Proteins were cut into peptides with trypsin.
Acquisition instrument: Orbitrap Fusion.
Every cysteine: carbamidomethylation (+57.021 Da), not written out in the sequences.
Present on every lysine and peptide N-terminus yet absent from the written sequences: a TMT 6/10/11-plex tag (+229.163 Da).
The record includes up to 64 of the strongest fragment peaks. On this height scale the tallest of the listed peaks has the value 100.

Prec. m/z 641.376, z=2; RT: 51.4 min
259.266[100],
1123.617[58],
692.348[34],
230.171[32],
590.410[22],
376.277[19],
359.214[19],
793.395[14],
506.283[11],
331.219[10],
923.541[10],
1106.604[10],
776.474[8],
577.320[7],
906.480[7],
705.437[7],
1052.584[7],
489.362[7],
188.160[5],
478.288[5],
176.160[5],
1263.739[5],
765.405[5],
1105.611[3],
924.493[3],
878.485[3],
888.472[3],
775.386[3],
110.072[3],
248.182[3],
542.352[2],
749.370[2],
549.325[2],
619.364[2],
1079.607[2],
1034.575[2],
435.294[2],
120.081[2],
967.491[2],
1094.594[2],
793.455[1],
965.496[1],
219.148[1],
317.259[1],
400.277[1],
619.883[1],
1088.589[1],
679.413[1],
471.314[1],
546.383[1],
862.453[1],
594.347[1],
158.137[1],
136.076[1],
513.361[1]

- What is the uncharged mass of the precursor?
  1280.737 Da, i.e. (m/z − 1.00728) × 2.

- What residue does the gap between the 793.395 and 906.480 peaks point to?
  That is a gap of 113.085, so it matches leucine or isoleucine (L/I) (residue mass 113.084).

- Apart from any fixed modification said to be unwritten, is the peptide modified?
  No modification to report.

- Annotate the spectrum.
  y1	376.28
y2	489.36
y3	590.41
y4	705.44
y5	776.47
y6	923.54
b1	359.21
b2	506.28
b3	577.32
b4	692.35
b5	793.40
b6	906.48
b5-H2O	775.39
b6-H2O	888.47
a1	331.22
a2	478.29
a3	549.33
a5	765.41
a6	878.49
immonium F	120.08
tag ion	230.17

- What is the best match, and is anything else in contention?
  EFADTLK
Conf.: secure
Other possibilities: none

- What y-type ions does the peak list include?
  y1, y2, y3, y4, y5 and y6.